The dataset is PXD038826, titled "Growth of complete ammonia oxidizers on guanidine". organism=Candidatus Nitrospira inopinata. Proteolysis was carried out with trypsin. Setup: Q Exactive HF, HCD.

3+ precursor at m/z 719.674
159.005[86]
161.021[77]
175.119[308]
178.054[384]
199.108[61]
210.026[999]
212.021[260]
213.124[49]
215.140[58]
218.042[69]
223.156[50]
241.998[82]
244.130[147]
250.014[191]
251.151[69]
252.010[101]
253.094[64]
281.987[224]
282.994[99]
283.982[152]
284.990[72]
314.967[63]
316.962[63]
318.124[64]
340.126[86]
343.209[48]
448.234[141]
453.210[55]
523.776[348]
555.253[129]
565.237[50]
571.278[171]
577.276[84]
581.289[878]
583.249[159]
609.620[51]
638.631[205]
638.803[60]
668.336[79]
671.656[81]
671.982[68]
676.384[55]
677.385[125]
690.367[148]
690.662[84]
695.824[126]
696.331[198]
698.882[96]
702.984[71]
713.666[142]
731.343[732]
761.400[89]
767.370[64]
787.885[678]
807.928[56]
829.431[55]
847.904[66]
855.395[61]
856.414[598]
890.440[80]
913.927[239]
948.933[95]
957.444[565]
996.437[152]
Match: SGVSDHLANDDREAIELC[Carbamidomethyl]R
Confidence: near certain
Mods: carbamidomethylation on C18
Share of listed intensity explained: 65%
Organism: Candidatus Nitrospira
Observed mass: 2156.000 Da
Residues whose order the peaks leave open: L17-C18
Matched peaks: 175.119 [y1], 223.156 [int HL-CO], 244.130 [b3], 251.151 [int HL], 253.094 [int DH], 318.124 [y2-NH3], 340.126 [int SDH], 448.234 [y3], 453.210 [int SDHL], 523.776 [y8²⁺], 555.253 [a6], 565.237 [b6-H2O], 577.276 [y4], 581.289 [y9²⁺], 583.249 [b6], 638.631 [y16³⁺], 638.803 [y10²⁺], 668.336 [a7], 671.656 [y17³⁺], 690.367 [y5], 690.662 [y18³⁺], 695.824 [y11²⁺], 696.331 [b7], 713.666 [parent-H2O³⁺], 731.343 [y12²⁺], 761.400 [y6], 767.370 [b8], 787.885 [y13²⁺], 847.904 [y14-NH3²⁺], 855.395 [b16²⁺], 856.414 [y14²⁺], 890.440 [y7], 913.927 [y15²⁺], 948.933 [y16-NH3²⁺], 957.444 [y16²⁺], 996.437 [b10]